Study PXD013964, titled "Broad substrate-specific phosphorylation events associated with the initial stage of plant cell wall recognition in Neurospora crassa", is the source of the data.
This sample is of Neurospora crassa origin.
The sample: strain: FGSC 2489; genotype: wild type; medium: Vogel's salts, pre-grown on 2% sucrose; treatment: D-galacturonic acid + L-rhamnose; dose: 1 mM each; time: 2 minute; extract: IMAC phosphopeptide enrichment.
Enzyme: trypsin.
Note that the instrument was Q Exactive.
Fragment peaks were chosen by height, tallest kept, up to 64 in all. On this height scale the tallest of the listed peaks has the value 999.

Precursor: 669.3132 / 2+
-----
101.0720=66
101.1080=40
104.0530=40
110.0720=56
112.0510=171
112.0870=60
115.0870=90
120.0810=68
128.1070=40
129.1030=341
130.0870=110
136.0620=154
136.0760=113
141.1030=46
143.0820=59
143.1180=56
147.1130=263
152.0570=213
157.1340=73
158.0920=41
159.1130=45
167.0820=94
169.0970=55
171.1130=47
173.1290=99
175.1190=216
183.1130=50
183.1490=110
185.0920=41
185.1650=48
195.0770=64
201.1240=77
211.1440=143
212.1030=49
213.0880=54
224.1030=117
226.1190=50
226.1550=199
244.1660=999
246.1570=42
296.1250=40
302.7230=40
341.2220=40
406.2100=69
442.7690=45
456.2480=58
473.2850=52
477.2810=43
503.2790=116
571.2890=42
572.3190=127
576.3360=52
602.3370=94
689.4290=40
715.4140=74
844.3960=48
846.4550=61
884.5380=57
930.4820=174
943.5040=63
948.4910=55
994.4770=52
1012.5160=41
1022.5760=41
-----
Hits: {"VAS(+79.97)GPMLEQGIR": 0.90}
Elemental formula: C53H93N16O20PS
Calculated mass: 1336.6210 Da
Explained intensity: 14%
Fragment matches: 101.0720 is imm. Q | 104.0530 is imm. M | 112.0870 is imm. R-NH3 | 143.1180 is a2 | 158.0920 is y1-NH3 | 171.1130 is b2 | 175.1190 is y1 | 473.2850 is y4 | 602.3370 is y5 | 715.4140 is y6 | 846.4550 is y7 | 943.5040 is y8